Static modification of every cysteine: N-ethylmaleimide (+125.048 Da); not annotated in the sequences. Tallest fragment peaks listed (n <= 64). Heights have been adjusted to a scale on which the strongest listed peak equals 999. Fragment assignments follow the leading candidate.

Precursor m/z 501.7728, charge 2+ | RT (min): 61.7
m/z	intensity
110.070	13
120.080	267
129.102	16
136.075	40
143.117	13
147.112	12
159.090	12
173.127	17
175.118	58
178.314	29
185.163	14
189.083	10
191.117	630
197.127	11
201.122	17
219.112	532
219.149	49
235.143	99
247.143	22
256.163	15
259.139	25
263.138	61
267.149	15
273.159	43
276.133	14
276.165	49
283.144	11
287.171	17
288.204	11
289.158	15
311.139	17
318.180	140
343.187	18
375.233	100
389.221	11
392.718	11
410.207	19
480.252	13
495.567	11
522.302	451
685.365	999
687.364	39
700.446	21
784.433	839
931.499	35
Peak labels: 175.12 is y1+ +R | 276.17 is y2+ +T | 375.23 is y3+ +V | 522.30 is y4+ +F | 685.37 is y5+ +Y | 343.19 is y5++ | 784.43 is y6+ +V | 392.72 is y6++ | 931.50 is y7+ +F | 219.11 is b2+ +AF | 318.18 is b3+ +V | 259.14 is y2-NH3+ | 191.12 is a2+ | 173.13 is int. VT-CO | 201.12 is int. VT | 219.15 is int. FV-CO | 235.14 is int. VY-CO | 247.14 is int. FV | 263.14 is int. VY | 283.14 is int. YF-CO | 311.14 is int. YF | 410.21 is int. FVY | 120.08 is imm. F | 136.08 is imm. Y
Candidates:
1. AFVYFVTR, 99%
Modifications: none; Theoretical neutral mass: 1001.5335 Da; Matched intensity: 93%; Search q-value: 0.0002; Neutral mass: 1001.531 Da

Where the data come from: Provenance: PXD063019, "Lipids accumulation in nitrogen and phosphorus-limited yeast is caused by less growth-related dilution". The study's record names Yarrowia lipolytica and Rhodotorula toruloides. Conditions of this sample: strain: IFO0880; material: cells; method: label-free data-dependent acquisition, Orbitrap Fusion Lumos. Protease used: trypsin. Fragmentation | HCD.